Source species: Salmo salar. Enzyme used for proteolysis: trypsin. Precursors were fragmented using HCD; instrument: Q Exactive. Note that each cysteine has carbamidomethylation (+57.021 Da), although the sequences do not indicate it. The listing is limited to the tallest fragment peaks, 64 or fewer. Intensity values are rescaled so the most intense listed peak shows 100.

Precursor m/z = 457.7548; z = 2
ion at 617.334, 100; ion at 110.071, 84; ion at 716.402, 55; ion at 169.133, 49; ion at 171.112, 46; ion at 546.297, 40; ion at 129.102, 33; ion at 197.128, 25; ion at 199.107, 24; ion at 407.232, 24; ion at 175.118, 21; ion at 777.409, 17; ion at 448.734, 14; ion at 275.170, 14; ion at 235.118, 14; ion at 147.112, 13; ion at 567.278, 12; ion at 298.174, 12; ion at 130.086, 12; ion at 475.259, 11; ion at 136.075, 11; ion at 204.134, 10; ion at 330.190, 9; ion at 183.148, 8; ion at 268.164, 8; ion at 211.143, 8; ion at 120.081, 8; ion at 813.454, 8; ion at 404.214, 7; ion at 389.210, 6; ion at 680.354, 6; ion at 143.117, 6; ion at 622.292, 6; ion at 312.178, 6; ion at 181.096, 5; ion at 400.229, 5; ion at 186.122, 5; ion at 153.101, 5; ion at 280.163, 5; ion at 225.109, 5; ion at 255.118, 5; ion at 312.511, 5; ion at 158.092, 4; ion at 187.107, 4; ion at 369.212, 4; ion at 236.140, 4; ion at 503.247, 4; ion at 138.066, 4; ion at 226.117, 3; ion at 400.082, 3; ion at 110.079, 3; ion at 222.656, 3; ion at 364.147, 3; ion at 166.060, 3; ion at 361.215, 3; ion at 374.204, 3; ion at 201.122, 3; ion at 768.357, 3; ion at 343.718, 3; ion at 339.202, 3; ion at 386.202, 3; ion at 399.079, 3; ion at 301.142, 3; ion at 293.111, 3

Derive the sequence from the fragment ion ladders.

The precursor at m/z 457.7548, charge 2+, has a neutral mass of 913.495 Da.

y series, reading in from the C-terminus, initial value water plus a proton (19.018):
y1 175.118: +156.100 = R
y? 361.215: +186.097 = maybe W, or S + V; order not shown
y? 475.259: +114.044 = N
y? 546.297: +71.038 = A
y? 617.334: +71.037 = A
y? 716.402: +99.068 = V
y? 813.454: +97.052 = P
What remains between the final y ion and the whole peptide (MH+)? 101.05 = T

b fragments, read from the N-terminus, starting with one proton (1.007):
b2 199.107: +198.100 = maybe P + T; order not shown
b3 298.174: +99.067 = V
b4 369.212: +71.038 = A

From these steps alone: TPVAAN(186.097 Da)R.

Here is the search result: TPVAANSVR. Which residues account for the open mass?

SV accounts for the 186.097 gap (calc. 186.100).
The peptide's calculated mass is 913.498 Da.

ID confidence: very strong, 99%
Annotation: 617.334 -> y_6, 716.402 -> y_7, 169.133 -> int(PV-28), 171.112 -> a_2, 546.297 -> y_5, 197.128 -> int(PV), 199.107 -> b_2, 407.232 -> y_8^2, 175.118 -> y_1, 298.174 -> b_3, 475.259 -> y_4, 268.164 -> int(PVA), 813.454 -> y_8, 181.096 -> b_2-18, 280.163 -> b_3-18, 158.092 -> y_1-17, 187.107 -> int(SV), 369.212 -> b_4, 361.215 -> y_3, 339.202 -> int(PVAA)
Likely also present: HPLYEAGK, charge 2, m/z 457.74; its peaks: 147.112 -> y_1, 204.134 -> y_2, 235.118 -> b_2, 275.170 -> y_3, 404.214 -> y_4, 567.278 -> y_5, 680.354 -> y_6, 777.409 -> y_7